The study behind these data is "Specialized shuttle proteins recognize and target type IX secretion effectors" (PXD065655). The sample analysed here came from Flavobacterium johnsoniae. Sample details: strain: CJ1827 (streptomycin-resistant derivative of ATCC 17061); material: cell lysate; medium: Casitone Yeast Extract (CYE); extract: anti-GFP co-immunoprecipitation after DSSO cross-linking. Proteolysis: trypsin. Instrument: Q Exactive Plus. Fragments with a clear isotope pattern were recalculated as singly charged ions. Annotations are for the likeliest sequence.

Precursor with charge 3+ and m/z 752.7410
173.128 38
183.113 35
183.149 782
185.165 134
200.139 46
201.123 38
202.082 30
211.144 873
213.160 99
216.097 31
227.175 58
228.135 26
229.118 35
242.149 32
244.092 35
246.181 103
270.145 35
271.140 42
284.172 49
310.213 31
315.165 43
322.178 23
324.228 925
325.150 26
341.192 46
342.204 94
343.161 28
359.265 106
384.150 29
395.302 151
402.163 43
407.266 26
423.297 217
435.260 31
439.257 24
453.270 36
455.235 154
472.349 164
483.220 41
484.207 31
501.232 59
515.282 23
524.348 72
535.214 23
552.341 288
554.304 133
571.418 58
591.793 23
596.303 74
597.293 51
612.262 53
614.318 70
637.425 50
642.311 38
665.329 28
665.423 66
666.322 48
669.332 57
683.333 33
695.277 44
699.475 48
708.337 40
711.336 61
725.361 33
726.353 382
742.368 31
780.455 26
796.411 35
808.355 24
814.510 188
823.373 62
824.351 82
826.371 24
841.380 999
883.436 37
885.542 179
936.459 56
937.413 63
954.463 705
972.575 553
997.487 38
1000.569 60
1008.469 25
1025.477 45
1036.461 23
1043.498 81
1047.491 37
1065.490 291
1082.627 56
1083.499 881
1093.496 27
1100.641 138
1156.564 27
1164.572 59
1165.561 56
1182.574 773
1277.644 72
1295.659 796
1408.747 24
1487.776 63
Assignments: 246.18 [y2 +VK], 359.27 [y3 +L], 472.35 [y4 +L], 571.42 [y5 +V], 699.48 [y6 +Q], 814.51 [y7 +D], 885.54 [y8 +A], 972.58 [y9 +S], 1100.64 [y10 +Q], 271.14 [b3 +VGN], 501.23 [b5 +TE], 614.32 [b6 +L], 1043.50 [b10], 1082.63 [y10-H2O], 483.22 [b5-H2O], 484.21 [b5-NH3], 596.30 [b6-H2O], 597.29 [b6-NH3], 683.33 [b7-H2O], 796.41 [b8-H2O], 1025.48 [b10-H2O]
ID: VGNTELSIS[+27.9949]NLQSADQVLLVK
Assignment confidence: less likely
Alternatives: VGNTELS[+27.9949]ISNLQSADQVLLVK - less likely
The doubt is over which residue is modified.
Precursor neutral mass: 2255.201 Da